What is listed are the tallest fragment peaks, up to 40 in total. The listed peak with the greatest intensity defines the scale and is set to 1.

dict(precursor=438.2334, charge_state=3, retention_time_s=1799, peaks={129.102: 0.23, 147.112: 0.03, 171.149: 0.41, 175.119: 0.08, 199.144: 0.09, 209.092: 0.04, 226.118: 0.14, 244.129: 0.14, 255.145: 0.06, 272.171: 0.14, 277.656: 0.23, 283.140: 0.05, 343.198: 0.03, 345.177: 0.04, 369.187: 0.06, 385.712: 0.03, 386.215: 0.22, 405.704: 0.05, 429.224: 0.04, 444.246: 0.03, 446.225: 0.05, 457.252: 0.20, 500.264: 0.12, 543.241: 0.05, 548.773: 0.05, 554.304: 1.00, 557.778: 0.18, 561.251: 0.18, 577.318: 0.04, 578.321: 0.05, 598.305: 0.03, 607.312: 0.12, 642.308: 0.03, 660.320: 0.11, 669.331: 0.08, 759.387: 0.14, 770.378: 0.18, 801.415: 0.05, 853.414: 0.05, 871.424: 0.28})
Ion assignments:
y1 +R	175.119
y2 +P	272.171
y3 +N	386.215
y4 +A	457.252
y5 +P	554.304
y5^2+	277.656
y6 +D	669.331
y7 +T	770.378
y8 +T	871.424
y9^2+ +K	500.264
y10^2+ +D	557.778
y11^2+ +V	607.312
b2 +VV	199.144
b7	759.387
y2-NH3	255.145
y3-NH3	369.187
y8-H2O	853.414
y10-H2O^2+	548.773
y11-H2O^2+	598.305
a2	171.149
int. DK	244.129
int. PAN	283.140
int. VDK	343.198
int. DKT	345.177
int. VDKT	444.246
int. DKTT	446.225
Peptide candidates:
1. VVDKTTDPANPR: 99%
Modified residues: none
Molecular formula: C55H93N17O20
Calculated mass: 1311.6783 Da
Order not fixed by the main ion series: none

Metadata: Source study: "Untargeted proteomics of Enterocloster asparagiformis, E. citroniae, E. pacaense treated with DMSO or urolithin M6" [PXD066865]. Sample conditions: material: cell lysate; treatment: vehicle (DMSO); time: 4 h. The peptides result from digestion with trypsin. Acquisition instrument: Orbitrap Fusion.